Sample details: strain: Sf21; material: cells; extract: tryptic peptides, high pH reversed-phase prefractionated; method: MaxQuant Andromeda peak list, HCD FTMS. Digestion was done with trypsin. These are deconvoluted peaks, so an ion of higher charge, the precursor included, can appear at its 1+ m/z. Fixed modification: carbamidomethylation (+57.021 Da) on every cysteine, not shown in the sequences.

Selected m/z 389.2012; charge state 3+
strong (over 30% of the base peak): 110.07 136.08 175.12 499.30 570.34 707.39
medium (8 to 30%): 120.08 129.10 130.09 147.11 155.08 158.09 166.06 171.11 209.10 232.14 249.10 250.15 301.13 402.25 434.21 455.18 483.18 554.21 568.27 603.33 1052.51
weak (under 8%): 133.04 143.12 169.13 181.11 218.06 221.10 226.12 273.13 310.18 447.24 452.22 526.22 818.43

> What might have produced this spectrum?
1. LGCQHAPGIGR, probability 0.99

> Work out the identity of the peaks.
immonium H = 110.07, y5 = 499.30, y1 = 175.12, y6 = 570.34, y7 = 707.39, y5²⁺ = 250.15, y4 = 402.25, int HA = 209.10, y10 = 1052.51, int QHAP = 434.21, int GCQH = 483.18, y2 = 232.14, int PG = 155.08, b2 = 171.11, y1-NH3 = 158.09, a2 = 143.12, y8-NH3 = 818.43, int HA-CO = 181.11, int GC = 218.06, immonium C(cam) = 133.04, int APG = 226.12

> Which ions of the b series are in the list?
b2.

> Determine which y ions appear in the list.
y1, y2, y4, y5, y6, y7 and y10.

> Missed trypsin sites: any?
Zero.

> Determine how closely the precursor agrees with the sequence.
The calculated value is m/z 389.2013, and the resulting error is -0.4 ppm.